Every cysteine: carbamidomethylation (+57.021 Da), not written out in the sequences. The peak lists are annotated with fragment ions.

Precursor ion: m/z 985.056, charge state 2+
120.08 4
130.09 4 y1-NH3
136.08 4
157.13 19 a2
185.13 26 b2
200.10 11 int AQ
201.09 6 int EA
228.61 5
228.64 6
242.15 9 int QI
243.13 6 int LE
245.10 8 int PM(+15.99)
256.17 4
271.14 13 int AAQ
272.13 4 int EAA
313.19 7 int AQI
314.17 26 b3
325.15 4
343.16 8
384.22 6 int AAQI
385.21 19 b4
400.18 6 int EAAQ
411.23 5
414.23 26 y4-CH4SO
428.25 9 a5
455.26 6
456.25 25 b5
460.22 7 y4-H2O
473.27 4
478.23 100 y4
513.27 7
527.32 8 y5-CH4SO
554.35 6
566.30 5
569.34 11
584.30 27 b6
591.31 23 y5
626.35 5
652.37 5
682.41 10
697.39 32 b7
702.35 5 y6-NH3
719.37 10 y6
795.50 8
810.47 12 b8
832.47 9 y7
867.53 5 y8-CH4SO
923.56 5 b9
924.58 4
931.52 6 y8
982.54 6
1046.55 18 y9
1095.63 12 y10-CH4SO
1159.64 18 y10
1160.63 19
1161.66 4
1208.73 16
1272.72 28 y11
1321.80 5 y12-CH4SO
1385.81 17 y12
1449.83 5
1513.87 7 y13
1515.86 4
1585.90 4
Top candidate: ALEAAQIIIDVLQLPM(+15.99)SK (prob. 0.99)
Modified residues: oxidation on M16
Molecular formula: C88H153N21O27S
Monoisotopic mass: 1968.0966 Da
Matched intensity: 78%
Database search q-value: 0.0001
Protein's organism: Homo sapiens
Precursor neutral mass: 1968.097 Da
Order not shown by the fragments: A1-L2, P15-K18

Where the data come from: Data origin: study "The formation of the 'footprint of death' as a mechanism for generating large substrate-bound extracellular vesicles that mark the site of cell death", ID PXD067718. Source species: Homo sapiens. Recorded for this sample: strain: A431; treatment: BH3-mimetic cocktail (ABT-737 plus S63845); dose: 2.5 µM ABT-737, 0.5 µM S63845. The peptides come from proteins digested with trypsin. The instrument in this experiment was Orbitrap Eclipse; ions were fragmented by HCD.